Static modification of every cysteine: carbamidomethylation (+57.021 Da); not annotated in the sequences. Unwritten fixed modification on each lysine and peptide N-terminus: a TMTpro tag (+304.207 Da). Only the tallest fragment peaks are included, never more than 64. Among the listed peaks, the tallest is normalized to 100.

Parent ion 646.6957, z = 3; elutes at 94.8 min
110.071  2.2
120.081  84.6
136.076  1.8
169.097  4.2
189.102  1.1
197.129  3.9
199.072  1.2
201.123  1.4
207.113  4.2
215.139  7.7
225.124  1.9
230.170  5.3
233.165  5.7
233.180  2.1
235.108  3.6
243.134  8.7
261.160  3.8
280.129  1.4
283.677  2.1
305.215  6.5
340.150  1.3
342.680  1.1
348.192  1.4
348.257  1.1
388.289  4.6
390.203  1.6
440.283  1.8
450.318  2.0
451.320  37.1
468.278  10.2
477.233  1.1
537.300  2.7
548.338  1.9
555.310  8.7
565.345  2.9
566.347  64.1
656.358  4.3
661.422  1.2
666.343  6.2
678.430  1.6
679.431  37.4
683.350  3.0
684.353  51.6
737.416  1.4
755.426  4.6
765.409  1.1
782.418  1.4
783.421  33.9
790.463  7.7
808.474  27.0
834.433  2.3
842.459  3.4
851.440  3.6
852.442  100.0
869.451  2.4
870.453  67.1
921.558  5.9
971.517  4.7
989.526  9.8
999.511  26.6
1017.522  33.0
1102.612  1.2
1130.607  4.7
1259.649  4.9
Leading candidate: YSEVSFLELDK (prob. 99%)
Formula: C77[13C]14H142N14[15N]4O27
Theoretical neutral mass: 1937.0643 Da
Backbone bonds with an ion: 10 of 10
Order taken from the database: none
Peak annotations: [(852.442, "b(5)-H2O"), (120.081, "imm F"), (870.453, "b(5)"), (566.347, "y(2)"), (684.353, "b(3)"), (679.431, "y(3)"), (451.320, "y(1)"), (783.421, "b(4)"), (1017.522, "b(6)"), (808.474, "y(4)"), (999.511, "b(6)-H2O"), (468.278, "b(1)"), (989.526, "a(6)"), (555.310, "b(2)"), (243.134, "internal LE"), (790.463, "y(4)-H2O"), (215.139, "internal LE-CO"), (305.215, "cleaved tag"), (666.343, "b(3)-H2O"), (921.558, "y(5)"), (233.165, "internal FL-CO"), (1259.649, "b(8)"), (1130.607, "b(7)"), (755.426, "a(4)"), (656.358, "a(3)"), (207.113, "internal SF-CO"), (261.160, "internal FL"), (235.108, "internal SF"), (842.459, "a(5)"), (537.300, "b(2)-H2O"), (283.677, "y(2)++"), (548.338, "y(2)-H2O"), (225.124, "internal LE-H2O"), (440.283, "a(1)"), (136.076, "imm Y"), (390.203, "internal FLE"), (348.192, "internal SFL"), (661.422, "y(3)-H2O"), (1102.612, "a(7)"), (765.409, "b(4)-H2O"), (477.233, "internal SFLE")]

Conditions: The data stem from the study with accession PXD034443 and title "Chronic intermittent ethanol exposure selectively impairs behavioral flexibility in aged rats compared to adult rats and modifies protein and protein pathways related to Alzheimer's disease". Sample origin: Rattus norvegicus. Conditions of this sample: material: hippocampus; time: young adult (8 weeks old at start); tmt mix: ethanol gavage and water gavage rats; fraction: 2. Cleavage enzyme: trypsin. These spectra were measured on Q Exactive HF.